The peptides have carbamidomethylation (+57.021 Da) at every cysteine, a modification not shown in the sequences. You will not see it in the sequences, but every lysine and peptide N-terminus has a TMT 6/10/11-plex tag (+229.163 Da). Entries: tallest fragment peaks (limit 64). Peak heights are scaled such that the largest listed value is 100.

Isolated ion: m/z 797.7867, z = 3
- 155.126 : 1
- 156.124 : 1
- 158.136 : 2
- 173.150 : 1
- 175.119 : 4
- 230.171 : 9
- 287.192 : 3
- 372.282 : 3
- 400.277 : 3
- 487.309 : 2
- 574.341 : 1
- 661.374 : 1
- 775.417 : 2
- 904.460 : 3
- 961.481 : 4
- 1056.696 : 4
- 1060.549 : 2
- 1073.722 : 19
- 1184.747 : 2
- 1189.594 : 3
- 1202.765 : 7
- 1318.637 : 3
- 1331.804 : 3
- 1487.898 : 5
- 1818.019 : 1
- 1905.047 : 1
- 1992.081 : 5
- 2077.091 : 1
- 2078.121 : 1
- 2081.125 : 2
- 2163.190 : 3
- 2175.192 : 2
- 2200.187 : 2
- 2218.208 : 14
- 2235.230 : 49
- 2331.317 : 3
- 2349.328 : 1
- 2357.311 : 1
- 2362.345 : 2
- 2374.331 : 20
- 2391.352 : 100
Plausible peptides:
- GISSSNEGVEEPSKKR (prob. 99%)
Mods: only the fixed ones
Formula: C93[13C]12H178N25[15N]3O34
Calculated mass: 2390.3374 Da
Precursor error: +0.4 ppm
From protein: CDKN2A-interacting protein (CDKN2AIP, Q9NXV6)
Location: 129-144
Peak labels:
- 155.126 : 1 ?
- 156.124 : 1 ?
- 158.136 : 2 ?
- 173.150 : 1 ?
- 175.119 : 4 y(1)+
- 230.171 : 9 intact tag
- 287.192 : 3 b(1)+
- 372.282 : 3 a(2)+
- 400.277 : 3 b(2)+
- 487.309 : 2 b(3)+
- 574.341 : 1 b(4)+
- 661.374 : 1 b(5)+
- 775.417 : 2 b(6)+
- 904.460 : 3 b(7)+
- 961.481 : 4 b(8)+
- 1056.696 : 4 y(5)-NH3+
- 1060.549 : 2 b(9)+
- 1073.722 : 19 y(5)+
- 1184.747 : 2 y(6)-H2O+
- 1189.594 : 3 b(10)+
- 1202.765 : 7 y(6)+
- 1318.637 : 3 b(11)+
- 1331.804 : 3 y(7)+
- 1487.898 : 5 y(9)+
- 1818.019 : 1 y(12)+
- 1905.047 : 1 y(13)+
- 1992.081 : 5 y(14)+
- 2077.091 : 1 ?
- 2078.121 : 1 ?
- 2081.125 : 2 ?
- 2163.190 : 3 ?
- 2175.192 : 2 ?
- 2200.187 : 2 ?
- 2218.208 : 14 ?
- 2235.230 : 49 ?
- 2331.317 : 3 ?
- 2349.328 : 1 ?
- 2357.311 : 1 ?
- 2362.345 : 2 ?
- 2374.331 : 20 ?
- 2391.352 : 100 p+

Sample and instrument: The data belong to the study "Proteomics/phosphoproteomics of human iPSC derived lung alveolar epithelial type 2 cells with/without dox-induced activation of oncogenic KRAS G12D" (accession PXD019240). The origin of the sample is Homo sapiens. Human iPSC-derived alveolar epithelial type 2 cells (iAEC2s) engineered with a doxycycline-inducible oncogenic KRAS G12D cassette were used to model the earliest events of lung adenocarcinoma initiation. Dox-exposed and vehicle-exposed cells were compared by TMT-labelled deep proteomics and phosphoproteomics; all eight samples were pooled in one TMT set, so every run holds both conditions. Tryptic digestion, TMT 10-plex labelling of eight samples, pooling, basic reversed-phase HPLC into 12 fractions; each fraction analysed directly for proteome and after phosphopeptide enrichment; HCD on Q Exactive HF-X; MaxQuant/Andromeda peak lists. The protease used was trypsin. Instrument: Q Exactive HF-X. Charge deconvolution was applied to those fragments whose charge was readable.